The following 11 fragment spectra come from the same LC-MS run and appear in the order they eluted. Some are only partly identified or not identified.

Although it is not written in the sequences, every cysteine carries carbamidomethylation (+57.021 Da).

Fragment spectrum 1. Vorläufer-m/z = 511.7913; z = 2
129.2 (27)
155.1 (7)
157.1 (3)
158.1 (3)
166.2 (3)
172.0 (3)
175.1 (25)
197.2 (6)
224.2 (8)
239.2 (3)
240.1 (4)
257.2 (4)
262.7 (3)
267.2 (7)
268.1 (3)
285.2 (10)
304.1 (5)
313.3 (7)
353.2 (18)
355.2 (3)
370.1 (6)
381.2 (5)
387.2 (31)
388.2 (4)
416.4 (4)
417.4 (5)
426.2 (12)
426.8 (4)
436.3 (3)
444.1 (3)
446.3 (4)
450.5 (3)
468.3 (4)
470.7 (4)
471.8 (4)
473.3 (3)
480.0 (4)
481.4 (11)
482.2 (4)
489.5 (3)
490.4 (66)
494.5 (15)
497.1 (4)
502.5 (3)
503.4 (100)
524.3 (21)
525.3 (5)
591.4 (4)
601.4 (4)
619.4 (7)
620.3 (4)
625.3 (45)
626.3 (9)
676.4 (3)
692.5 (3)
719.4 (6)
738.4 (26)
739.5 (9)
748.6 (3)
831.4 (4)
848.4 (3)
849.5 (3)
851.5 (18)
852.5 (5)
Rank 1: (+43.01)-KLLTHPDR
Confidence: 85%
Runners-up: K(+43.01)LLTHPDR (5%)
Theoretical neutral mass: 1021.5669 Da
Peak labels, taking the likeliest candidate:
ion	m/z
y1-H2O	157.1
b1	172.0
y1	175.1
a2	257.2
b2-H2O	267.2
b2	285.2
b3-NH3	381.2
y3	387.2
y3 M+1	388.2
y7^2+	426.2
b4-H2O	481.4
y4	524.3
y4 M+1	525.3
b5-NH3	619.4
y5	625.3
y5 M+1	626.3
y6	738.4
y6 M+1	739.5
b7-NH3	831.4
b7	848.4
y7	851.5
y7 M+1	852.5

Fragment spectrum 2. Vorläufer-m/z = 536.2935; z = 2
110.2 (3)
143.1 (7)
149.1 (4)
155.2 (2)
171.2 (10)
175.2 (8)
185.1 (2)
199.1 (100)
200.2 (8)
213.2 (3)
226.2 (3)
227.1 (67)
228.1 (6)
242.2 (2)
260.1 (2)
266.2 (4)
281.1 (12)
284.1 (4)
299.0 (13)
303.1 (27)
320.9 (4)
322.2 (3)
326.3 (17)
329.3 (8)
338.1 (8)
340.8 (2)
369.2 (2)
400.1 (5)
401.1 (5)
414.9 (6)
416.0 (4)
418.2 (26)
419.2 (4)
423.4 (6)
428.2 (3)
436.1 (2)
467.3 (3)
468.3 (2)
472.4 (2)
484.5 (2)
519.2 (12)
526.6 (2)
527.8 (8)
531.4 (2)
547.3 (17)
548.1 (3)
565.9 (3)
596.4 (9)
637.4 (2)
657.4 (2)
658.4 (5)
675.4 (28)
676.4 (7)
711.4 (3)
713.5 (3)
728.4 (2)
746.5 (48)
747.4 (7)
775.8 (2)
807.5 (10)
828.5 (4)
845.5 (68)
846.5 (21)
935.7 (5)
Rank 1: LIVAQEN(+0.98)GAR
Confidence: 99%
Runners-up: -
Theoretical neutral mass: 1070.5720 Da; Protein match: Methenyltetrahydromethanopterin cyclohydrolase (mch, A0A1P8QVI0); Protein's organism: Methylorubrum extorquens
Peak labels:
ion	m/z
y1	175.2
a2	199.1
b2	227.1
y3	303.1
b3	326.3
y6-H2O^2+	329.3
y6^2+	338.1
y4-H2O	400.1
y4	418.2
y4 M+1	419.2
y5	547.3
y5 M+1	548.1
b6-NH3	637.4
y6-H2O	657.4
y6-NH3	658.4
y6	675.4
y6 M+1	676.4
y7-H2O	728.4
y7	746.5
y7 M+1	747.4
y8-NH3	828.5
y8	845.5
y8 M+1	846.5

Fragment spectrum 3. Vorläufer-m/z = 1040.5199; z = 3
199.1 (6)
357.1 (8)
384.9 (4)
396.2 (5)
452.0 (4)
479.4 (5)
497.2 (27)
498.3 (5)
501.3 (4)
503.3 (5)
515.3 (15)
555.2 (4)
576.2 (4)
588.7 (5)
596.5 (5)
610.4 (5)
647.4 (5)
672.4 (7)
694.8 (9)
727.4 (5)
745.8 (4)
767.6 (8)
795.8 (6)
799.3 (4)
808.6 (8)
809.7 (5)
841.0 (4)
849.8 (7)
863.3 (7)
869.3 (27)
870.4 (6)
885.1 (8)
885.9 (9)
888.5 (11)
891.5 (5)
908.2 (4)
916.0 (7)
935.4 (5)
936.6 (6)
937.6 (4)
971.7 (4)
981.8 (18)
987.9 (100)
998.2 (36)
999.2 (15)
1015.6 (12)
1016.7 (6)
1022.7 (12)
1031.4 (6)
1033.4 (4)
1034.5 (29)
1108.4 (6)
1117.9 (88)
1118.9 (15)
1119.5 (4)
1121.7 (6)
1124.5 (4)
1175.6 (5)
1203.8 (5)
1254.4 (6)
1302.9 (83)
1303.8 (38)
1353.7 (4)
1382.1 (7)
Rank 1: GTPTGTPTGDPAAPEARPVASTAPAASADVAASR as its M+1 isotope
Confidence: 90%
Runners-up: -
Theoretical neutral mass: 3117.5327 Da; Protein match: Sel1 domain protein repeat-containing protein (Mchl_3570, B7KVI2); Protein's organism: Methylorubrum extorquens
Peak labels:
ion	m/z
b4	357.1
b5-H2O	396.2
b6-H2O	497.2
b6-H2O M+1	498.3
y5	503.3
b6	515.3
y7-NH3	672.4
y28^3+	869.3
y19^2+	885.1
y32^3+	987.9
y21^2+	998.2
y11	1015.6
y11 M+1	1016.7
precursor-H2O^3+	1034.5
y24^2+	1117.9
b13	1124.5
y27^2+	1254.4
y28^2+	1302.9

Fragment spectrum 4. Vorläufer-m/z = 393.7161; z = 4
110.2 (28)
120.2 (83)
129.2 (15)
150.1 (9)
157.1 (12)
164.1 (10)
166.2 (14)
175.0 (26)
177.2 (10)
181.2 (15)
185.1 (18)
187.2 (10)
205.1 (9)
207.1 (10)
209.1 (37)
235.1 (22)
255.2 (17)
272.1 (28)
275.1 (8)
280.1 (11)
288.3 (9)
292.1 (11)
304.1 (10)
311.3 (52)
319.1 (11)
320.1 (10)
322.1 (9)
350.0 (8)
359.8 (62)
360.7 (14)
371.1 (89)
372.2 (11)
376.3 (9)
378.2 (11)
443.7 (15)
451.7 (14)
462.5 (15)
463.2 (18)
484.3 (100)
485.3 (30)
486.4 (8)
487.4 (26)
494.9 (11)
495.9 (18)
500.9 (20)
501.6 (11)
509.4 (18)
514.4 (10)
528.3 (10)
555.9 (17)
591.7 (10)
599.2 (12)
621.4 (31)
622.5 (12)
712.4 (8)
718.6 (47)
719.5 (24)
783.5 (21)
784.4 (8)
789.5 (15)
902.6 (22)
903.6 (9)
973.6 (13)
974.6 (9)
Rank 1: AN(+0.98)GFAHALAPHLVPR
Confidence: 95%
Runners-up: -
Theoretical neutral mass: 1570.8368 Da
Peak labels:
ion	m/z
immonium H	110.2
immonium F	120.2
y1-H2O	157.1
y1	175.0
b2	187.2
y2-NH3	255.2
y2	272.1
y5^2+	311.3
y6^2+	359.8
y3	371.1
y3 M+1	372.2
y8^2+	451.7
y4	484.3
y4 M+1	485.3
y9^2+	487.4
y10^2+	555.9
y11^2+	591.7
b6	599.2
y5	621.4
y5 M+1	622.5
y6	718.6
y6 M+1	719.5
b8	783.5
b8 M+1	784.4
y7	789.5
y8	902.6
y8 M+1	903.6
y9	973.6
y9 M+1	974.6

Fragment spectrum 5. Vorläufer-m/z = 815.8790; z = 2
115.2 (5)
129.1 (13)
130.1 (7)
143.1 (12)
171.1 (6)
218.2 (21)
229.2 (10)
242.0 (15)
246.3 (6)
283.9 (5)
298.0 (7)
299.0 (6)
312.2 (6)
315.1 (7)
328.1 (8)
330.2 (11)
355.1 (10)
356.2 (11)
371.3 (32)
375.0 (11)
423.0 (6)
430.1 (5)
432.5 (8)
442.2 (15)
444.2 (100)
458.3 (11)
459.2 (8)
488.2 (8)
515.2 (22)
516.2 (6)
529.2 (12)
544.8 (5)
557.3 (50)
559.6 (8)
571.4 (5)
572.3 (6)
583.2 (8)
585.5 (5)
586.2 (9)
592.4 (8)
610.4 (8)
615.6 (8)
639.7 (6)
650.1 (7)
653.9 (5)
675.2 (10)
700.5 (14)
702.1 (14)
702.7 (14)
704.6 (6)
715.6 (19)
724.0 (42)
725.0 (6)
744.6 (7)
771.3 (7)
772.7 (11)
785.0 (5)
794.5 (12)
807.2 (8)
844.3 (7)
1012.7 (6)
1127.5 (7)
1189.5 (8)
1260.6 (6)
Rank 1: (+43.01)-VVEAEESEEAAPEAK
Confidence: 90%
Runners-up: -
Theoretical neutral mass: 1629.7370 Da; Protein match: RNA polymerase sigma factor RpoD (rpoD, A0A2N9AYB8); Protein's organism: Methylorubrum extorquens
Peak labels:
ion	m/z
a1	115.2
y1-H2O	129.1
b1	143.1
y2	218.2
b2	242.0
y3-NH3	330.2
b3	371.3
b4	442.2
y4	444.2
y5	515.2
y5 M+1	516.2
b5	571.4
y6	586.2
b6	700.5
precursor-H2O^2+	807.2
y8	844.3
y11	1189.5
y12	1260.6

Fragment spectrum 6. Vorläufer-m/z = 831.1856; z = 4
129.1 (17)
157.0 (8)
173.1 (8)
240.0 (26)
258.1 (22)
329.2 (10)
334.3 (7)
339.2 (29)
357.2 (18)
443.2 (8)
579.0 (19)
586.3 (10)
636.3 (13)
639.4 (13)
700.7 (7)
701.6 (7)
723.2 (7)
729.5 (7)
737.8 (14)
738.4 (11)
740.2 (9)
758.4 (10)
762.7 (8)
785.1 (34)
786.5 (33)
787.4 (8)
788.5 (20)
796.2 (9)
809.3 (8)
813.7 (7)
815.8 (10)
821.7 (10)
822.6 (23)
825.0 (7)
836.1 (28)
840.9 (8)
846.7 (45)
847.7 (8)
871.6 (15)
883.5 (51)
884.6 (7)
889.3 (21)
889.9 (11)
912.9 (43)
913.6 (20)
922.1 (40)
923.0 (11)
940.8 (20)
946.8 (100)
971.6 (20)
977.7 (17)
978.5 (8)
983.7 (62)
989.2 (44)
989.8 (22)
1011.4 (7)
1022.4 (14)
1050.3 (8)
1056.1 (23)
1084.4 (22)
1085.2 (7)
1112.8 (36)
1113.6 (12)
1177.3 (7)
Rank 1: (+43.01)-LTVQTAQGQKGPQVTAVNSVDTSTAEAAPPRR
Confidence: 75%
Runners-up: -
Peak labels:
ion	m/z
a1	129.1
b2-H2O	240.0
b2	258.1
a3 or b6^2+	329.2
y6^2+	334.3
b3-H2O	339.2
b3	357.2
b5	586.3
y12^2+	636.3
b6-H2O	639.4
y21^3+	723.2
y14^2+	729.5
y23^3+ or b7	785.1
y15^2+	786.5
y7	796.2
y16^2+	836.1
y25^3+	846.7
y17^2+	871.6
y26^3+	889.3
y27^3+ or y18-H2O^2+	912.9
y18^2+	922.1
y28^3+	946.8
y19^2+	971.6
y29^3+	989.2
y30^3+	1022.4
y31^3+	1056.1
y21^2+	1084.4
y22^2+	1112.8

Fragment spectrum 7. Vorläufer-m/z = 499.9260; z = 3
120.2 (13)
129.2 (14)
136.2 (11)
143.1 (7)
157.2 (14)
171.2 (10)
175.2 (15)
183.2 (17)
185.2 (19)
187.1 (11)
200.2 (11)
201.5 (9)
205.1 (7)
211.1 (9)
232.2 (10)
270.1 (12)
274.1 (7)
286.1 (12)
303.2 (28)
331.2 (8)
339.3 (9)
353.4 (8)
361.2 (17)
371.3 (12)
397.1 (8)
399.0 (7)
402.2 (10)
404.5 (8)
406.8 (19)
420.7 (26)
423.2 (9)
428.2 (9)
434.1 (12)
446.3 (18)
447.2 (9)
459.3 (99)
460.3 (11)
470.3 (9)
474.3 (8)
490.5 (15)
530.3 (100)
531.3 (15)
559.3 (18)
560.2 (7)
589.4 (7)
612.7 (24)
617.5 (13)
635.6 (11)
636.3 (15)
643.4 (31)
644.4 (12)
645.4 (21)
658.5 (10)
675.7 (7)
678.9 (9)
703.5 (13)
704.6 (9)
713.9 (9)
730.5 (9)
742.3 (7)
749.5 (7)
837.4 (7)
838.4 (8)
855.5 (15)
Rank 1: AQN(+0.98)GSEGPLLAGVAGR
Confidence: 85%
Runners-up: -
Theoretical neutral mass: 1496.7583 Da; Protein match: ATP synthase subunit delta (atpH, A9W2R4); Protein's organism: Methylorubrum extorquens
Peak labels:
ion	m/z
y1-H2O	157.2
y1	175.2
b2-NH3	183.2
b2	200.2
y2	232.2
y3	303.2
y4	402.2
b9^2+	428.2
y5 or b5	459.3
y6	530.3
y6 M+1	531.3
b13-H2O^2+	589.4
y7	643.4
y7 M+1	644.4
b7	645.4
y15^2+	713.9
b8	742.3
b9-H2O	837.4
b9-NH3	838.4
b9	855.5

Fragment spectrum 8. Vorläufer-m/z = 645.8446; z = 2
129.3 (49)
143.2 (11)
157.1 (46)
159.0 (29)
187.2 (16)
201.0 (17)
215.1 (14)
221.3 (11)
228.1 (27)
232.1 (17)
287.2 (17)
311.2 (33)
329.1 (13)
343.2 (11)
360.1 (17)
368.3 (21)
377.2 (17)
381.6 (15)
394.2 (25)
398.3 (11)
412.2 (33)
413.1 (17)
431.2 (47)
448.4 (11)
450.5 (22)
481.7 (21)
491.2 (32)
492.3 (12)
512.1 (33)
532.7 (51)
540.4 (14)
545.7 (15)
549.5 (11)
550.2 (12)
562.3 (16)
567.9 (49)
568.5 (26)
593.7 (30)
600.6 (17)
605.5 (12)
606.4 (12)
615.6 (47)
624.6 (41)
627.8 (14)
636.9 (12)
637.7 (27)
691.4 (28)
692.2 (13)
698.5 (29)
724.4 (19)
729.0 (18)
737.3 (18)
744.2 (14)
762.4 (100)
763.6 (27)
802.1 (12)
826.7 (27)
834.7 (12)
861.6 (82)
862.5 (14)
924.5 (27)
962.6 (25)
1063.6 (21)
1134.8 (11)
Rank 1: (+43.01)-IATTVAEAMGRK
Confidence: 90%
Runners-up: -
Theoretical neutral mass: 1289.6762 Da
Peak labels:
ion	m/z
b1	157.1
b2	228.1
b3-H2O	311.2
b3	329.1
y3-NH3	343.2
y3	360.1
b4-H2O	412.2
y8^2+	431.2
y4	491.2
y4 M+1	492.3
y10^2+	532.7
y5	562.3
y11^2+	567.9
precursor-H2O^2+	636.9
y6	691.4
y6 M+1	692.2
y7	762.4
y8	861.6
y8 M+1	862.5
y9	962.6
y10	1063.6

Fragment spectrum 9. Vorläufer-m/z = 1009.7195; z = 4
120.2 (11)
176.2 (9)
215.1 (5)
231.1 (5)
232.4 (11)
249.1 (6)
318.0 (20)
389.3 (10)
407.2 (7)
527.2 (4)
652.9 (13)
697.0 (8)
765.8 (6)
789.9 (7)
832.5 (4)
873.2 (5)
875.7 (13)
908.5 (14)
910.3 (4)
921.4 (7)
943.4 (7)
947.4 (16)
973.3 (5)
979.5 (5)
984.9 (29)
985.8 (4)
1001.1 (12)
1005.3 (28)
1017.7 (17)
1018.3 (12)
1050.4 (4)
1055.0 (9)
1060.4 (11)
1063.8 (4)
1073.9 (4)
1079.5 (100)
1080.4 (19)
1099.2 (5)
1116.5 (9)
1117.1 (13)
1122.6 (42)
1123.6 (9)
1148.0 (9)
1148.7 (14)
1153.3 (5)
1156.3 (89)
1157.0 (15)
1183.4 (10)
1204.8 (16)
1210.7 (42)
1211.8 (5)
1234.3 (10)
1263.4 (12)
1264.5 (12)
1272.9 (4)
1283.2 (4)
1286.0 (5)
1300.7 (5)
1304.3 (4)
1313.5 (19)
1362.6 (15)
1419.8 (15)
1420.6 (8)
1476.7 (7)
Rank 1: FTSAYTEGQVIDVCVAHGEGN(+0.98)YFADSETIGRLEGEGR
Confidence: 65%
Runners-up: FTSAYTEGQVIDVCVAHGEGNYFADSETIGRLEGEGR as its M+1 isotope (20%)
Protein match: Phosphoribosylformylglycinamidine synthase subunit PurQ (purQ, A0A1S1P3A1); Protein's organism: Methylorubrum extorquens
Peak labels, taking the likeliest candidate:
ion	m/z
immonium F	120.2
y2-NH3	215.1
b2-H2O	231.1
y2	232.4
b2	249.1
b3-H2O	318.0
b4-H2O	389.3
b4	407.2
y21^3+	765.8
y24^3+	875.7
y26^3+	947.4
y27^3+	984.9
precursor-H2O^4+	1005.3
y20^2+	1079.5
y31^3+	1122.6
y21^2+	1148.0
y32^3+	1156.3
y22^2+	1183.4
y33^3+	1210.7
y34^3+	1234.3
b24-H2O^2+	1300.7
y24^2+	1313.5
y25^2+	1362.6
y27^2+	1476.7

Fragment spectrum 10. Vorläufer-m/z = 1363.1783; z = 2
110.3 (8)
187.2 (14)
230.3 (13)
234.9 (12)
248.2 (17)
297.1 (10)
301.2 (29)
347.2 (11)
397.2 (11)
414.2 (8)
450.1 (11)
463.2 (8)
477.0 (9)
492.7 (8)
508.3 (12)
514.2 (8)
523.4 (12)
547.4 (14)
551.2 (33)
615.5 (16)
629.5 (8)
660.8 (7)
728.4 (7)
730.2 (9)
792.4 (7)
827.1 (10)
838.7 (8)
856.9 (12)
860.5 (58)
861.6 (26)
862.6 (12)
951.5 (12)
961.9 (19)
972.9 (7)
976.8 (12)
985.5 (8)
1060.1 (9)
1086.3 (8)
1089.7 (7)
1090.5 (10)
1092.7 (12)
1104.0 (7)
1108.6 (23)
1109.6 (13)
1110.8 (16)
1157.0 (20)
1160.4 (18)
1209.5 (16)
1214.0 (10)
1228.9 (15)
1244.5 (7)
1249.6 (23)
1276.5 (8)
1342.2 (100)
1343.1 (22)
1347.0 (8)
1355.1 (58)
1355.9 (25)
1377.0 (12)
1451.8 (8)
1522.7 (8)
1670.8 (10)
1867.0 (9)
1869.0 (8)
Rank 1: (+43.01)-WAIHPSQIDLANEVFTPSEAEVTK
Confidence: 40%
Runners-up: -
Peak labels:
ion	m/z
immonium H	110.3
b1	230.3
y2	248.2
b2	301.2
y3	347.2
b3	414.2
a4	523.4
y5	547.4
b4	551.2
y8	860.5
y8 M+1	861.6
b8	976.8
y10	1108.6
y10 M+1	1109.6
y21^2+	1157.0
precursor-NH3^2+	1355.1

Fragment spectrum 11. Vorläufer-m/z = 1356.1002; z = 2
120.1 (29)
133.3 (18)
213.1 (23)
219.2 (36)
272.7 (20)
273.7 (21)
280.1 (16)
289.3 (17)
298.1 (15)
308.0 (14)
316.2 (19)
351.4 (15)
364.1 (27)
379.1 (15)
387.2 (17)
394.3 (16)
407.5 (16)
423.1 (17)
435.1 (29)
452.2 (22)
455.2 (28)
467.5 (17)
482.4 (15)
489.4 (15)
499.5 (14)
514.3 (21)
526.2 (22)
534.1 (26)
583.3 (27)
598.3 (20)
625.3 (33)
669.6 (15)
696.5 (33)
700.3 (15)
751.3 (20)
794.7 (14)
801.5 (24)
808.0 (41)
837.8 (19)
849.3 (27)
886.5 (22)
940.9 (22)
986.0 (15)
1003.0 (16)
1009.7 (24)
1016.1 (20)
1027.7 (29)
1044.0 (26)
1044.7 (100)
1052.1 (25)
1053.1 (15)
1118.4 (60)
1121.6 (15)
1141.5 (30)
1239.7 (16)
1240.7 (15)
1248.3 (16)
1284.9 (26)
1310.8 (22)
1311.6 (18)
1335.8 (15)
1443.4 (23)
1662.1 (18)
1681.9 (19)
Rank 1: FAVCFPNGCFAEAGGVSN(+0.98)ELMTGFK
Confidence: 75%
Runners-up: FAVCFPN(+0.98)GCFAEAGGVSNELMTGFK (10%)
Protein match: Invasion-associated locus B family protein (BK022_24090, A0A1S1P127); Protein's organism: Methylorubrum extorquens
Peak labels, taking the likeliest candidate:
ion	m/z
b2	219.2
y3	351.4
y4	452.2
y5	583.3
b5	625.3
y6	696.5
y9	1027.7
y20^2+	1044.0

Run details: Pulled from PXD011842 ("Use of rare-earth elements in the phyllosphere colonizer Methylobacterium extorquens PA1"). The sample comes from Methylorubrum extorquens PA1. Conditions of this sample: strain: PA1; material: bacterial cells. Cleavage enzyme: trypsin. Acquisition details: instrument Orbitrap Fusion, fragmentation HCD. Fragment tolerance: 0.5 m/z.